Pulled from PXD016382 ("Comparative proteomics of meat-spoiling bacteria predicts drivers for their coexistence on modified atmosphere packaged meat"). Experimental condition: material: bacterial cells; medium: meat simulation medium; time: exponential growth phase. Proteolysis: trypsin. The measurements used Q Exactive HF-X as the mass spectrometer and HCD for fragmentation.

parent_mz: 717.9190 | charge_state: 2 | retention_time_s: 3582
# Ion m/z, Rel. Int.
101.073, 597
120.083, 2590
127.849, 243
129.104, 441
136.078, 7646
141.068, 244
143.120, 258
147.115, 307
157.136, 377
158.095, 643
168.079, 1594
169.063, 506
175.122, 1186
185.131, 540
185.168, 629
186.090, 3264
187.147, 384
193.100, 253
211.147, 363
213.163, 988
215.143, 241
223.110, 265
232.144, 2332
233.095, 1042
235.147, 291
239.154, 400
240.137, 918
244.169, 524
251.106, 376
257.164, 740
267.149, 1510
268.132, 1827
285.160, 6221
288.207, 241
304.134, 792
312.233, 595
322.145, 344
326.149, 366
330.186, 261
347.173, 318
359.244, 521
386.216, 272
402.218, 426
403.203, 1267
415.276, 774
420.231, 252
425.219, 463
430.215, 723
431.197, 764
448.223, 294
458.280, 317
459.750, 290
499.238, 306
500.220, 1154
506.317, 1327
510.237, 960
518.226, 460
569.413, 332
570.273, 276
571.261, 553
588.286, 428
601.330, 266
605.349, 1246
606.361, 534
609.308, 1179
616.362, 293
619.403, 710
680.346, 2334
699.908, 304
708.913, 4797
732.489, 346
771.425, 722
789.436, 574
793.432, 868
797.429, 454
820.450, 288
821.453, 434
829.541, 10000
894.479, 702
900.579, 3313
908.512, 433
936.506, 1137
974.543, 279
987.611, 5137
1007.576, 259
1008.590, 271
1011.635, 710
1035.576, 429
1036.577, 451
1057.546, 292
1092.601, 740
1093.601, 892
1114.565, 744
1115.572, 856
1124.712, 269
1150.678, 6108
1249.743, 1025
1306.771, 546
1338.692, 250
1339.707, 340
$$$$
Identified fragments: 101.073 is a1, 120.083 is imm. F, 136.078 is imm. Y, 157.136 is internal-AL-CO, 158.095 is a2, 168.079 is b2-H2O, 169.063 is b2-NH3, 175.122 is y1, 185.131 is internal-AL, 186.090 is b2, 211.147 is internal-PL, 223.110 is internal-YS-CO, 233.095 is internal-YS-H2O, 251.106 is internal-YS, 257.164 is a3, 267.149 is b3-H2O, 268.132 is b3-NH3, 285.160 is b3, 288.207 is y2, 304.134 is internal-YSA-H2O, 322.145 is internal-YSA, 359.244 is y3, 415.276 is y7(2+), 420.231 is a4, 430.215 is b4-H2O, 431.197 is b4-NH3, 448.223 is b4, 506.317 is y4, 588.286 is b6-H2O, 619.403 is y5, 708.913 is prec-H2O(2+), 732.489 is y6, 829.541 is y7, 900.579 is y8, 987.611 is y9, 1150.678 is y10, 1249.743 is y11, 1306.771 is y12
Putative peptide: QGVYSAPLIFALR
P(correct): 50%
Alternative assignments: QGVYSAPLIFAIR [50%]
These differ only by I and L, which have the same mass.